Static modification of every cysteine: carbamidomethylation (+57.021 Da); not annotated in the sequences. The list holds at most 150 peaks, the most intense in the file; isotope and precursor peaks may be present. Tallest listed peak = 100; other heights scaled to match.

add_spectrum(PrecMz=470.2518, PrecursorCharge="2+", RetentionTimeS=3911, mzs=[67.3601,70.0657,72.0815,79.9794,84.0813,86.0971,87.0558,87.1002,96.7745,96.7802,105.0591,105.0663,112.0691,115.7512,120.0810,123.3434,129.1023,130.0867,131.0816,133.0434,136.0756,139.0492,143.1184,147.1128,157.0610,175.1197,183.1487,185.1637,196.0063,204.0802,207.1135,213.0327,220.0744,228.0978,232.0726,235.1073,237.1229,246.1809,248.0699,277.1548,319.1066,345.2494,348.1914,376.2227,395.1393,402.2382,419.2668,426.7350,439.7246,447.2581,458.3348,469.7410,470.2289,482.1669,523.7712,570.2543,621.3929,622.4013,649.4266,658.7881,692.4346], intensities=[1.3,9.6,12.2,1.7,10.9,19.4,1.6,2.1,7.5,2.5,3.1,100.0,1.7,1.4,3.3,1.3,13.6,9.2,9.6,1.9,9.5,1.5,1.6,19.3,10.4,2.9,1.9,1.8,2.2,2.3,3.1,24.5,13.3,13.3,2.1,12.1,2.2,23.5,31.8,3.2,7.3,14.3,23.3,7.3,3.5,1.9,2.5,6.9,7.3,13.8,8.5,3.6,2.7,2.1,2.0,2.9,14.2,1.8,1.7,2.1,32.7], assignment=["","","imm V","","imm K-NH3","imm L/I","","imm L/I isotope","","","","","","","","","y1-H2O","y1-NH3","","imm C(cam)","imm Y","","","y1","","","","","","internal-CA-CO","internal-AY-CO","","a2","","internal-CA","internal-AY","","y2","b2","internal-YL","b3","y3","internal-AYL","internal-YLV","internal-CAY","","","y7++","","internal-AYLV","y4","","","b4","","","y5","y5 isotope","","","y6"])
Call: SCAYLVVK 0.99
Formula: C42H70N10O12S | Intensity explained: 58% | Cleavages seen: 7 of 7 | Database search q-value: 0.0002 | Measured neutral mass: 938.489 Da

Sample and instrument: Species in the dataset: Escherichia coli and Bacillus subtilis subsp. subtilis 6051-HGW. Conditions of this sample: strain: K12; material: cells; medium: M9 minimal medium with glucose; treatment: glucose-2-13C labeling; dose: 0% 13C2 glucose (natural abundance). The sample was digested using trypsin. Mass spectrometer Q Exactive Plus, fragmentation HCD.